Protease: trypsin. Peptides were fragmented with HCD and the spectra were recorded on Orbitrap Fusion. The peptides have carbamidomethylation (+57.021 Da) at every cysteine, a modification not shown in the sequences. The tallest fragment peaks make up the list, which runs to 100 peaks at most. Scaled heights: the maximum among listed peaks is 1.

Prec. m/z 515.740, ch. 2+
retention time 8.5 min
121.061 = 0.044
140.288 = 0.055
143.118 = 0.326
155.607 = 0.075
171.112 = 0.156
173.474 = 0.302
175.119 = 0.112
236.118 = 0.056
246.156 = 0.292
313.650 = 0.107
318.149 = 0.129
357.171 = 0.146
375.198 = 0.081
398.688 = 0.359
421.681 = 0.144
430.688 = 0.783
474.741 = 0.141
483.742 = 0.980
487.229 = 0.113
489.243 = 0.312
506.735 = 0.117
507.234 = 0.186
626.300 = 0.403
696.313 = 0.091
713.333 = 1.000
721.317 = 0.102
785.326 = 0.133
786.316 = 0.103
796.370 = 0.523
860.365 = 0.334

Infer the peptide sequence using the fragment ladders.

The precursor, m/z 515.740 with charge state 2+, has neutral mass 1029.465 Da.

y-ion series, C-terminus onward, starting at 19.018 (water plus a proton):
y1 175.119: +156.101 = R
y2 246.156: +71.037 = A
y3 375.198: +129.042 = E
y4 489.243: +114.045 = N
y5 626.300: +137.057 = H
y6 713.333: +87.033 = S
y7 860.365: +147.032 = M(+15.99)
From the last y ion to the intact peptide (MH+): 170.11 = possibly A + V, or G + L/I (order not shown)

Series: b; read from: N-terminus; start: a proton (1.007):
b2 171.112: +170.105 = possibly A + V, or G + L/I (order not shown)
b3 318.149: +147.037 = M(+15.99)
b? 785.326: +467.177 = a gap that this step does not resolve
Interval from the last b ion to the full peptide (MH+ less H2O): 227.14 = possibly A + R, or L/I + N, or Q + V (order not shown)

So far the sequence reads {170.105}M[+15.9949]SHNEAR, with masses in place of the unread parts.

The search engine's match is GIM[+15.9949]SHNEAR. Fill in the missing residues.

GI accounts for the 170.105 gap (calc. 170.106).
Total: 1029.466 Da calculated, 1029.465 Da from the precursor.

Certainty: very high
Peak identities: 143.118 -> a2+; 171.112 -> b2+; 175.119 -> y1+; 236.118 -> y4-H2O++; 246.156 -> y2+; 313.650 -> y5++; 318.149 -> b3+; 357.171 -> y6++; 375.198 -> y3+; 398.688 -> y7-CH4SO++; 421.681 -> y7-H2O++; 430.688 -> y7++; 483.742 -> precursor-CH4SO++; 487.229 -> y8++; 489.243 -> y4+; 506.735 -> precursor-H2O++; 626.300 -> y5+; 696.313 -> y6-NH3+; 713.333 -> y6+; 785.326 -> b7+; 796.370 -> y7-CH4SO+; 860.365 -> y7+